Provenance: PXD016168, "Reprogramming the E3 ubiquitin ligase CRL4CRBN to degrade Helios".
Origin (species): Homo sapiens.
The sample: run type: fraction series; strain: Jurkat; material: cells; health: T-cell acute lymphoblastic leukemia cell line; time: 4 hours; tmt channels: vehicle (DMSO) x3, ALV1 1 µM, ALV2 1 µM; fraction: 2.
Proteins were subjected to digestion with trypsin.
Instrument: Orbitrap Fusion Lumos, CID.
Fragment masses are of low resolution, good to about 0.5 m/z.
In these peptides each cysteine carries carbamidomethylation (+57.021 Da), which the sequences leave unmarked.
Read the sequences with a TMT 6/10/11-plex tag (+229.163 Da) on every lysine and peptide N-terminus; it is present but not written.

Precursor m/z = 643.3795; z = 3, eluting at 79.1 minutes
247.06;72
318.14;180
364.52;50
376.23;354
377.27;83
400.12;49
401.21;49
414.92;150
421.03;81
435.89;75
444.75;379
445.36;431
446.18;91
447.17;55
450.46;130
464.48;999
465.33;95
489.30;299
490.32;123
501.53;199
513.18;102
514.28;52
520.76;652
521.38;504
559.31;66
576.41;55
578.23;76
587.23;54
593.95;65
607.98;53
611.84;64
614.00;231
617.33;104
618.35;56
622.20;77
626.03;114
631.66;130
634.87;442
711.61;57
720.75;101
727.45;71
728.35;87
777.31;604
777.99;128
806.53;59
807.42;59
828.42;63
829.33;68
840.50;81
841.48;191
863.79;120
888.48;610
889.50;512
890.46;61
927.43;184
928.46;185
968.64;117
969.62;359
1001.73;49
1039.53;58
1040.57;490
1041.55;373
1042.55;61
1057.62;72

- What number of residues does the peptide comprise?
  Its length is 14 residues.

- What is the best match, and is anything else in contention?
  TNTPQGVLPSSQLK
P(correct): 0.99

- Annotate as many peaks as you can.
  376.23 is y_1, 377.27 is y_1 iso1, 414.92 is b_6²⁺, 444.75 is y_6²⁺, 445.36 is b_2, 446.18 is b_2 iso1, 464.48 is b_7²⁺, 489.30 is y_2, 490.32 is y_2 iso1, 501.53 is y_7²⁺, 520.76 is b_8²⁺, 617.33 is y_3, 720.75 is b_12²⁺, 777.31 is b_13²⁺, 828.42 is b_6, 888.48 is y_6, 927.43 is b_7, 1040.57 is b_8, 1041.55 is b_8 iso1